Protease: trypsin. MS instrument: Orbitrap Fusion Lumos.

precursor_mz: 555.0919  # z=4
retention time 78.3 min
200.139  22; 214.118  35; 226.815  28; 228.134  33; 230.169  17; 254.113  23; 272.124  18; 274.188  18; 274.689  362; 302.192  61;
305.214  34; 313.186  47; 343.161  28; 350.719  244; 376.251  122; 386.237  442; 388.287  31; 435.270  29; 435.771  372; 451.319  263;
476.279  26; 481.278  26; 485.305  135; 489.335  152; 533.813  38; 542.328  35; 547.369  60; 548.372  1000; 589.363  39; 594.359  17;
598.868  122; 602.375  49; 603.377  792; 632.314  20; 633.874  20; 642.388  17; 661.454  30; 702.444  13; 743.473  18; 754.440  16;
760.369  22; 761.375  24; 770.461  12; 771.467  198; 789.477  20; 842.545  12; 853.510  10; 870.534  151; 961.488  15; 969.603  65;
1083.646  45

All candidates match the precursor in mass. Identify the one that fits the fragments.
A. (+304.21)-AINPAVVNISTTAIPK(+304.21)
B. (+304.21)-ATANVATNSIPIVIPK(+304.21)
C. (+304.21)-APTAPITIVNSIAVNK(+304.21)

(+304.21)-AINPAVVNISTTAIPK(+304.21), labeled A.

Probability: 99%
What each peak is: y1 at 451.319, y2 at 548.372, y2(2+) at 274.689, y3 at 661.454, b1 at 376.251, b2 at 489.335, b3 at 603.377, b5 at 771.467, b6 at 870.534, b7 at 969.603, b8 at 1083.646, b5-NH3 at 754.440, b6-NH3 at 853.510, a5 at 743.473, a6 at 842.545, int IN-CO at 200.139, int VN at 214.118, int IN at 228.134, int VVN at 313.186, int PAVVN at 481.278, int PAVVNI at 594.359, intact tag at 305.214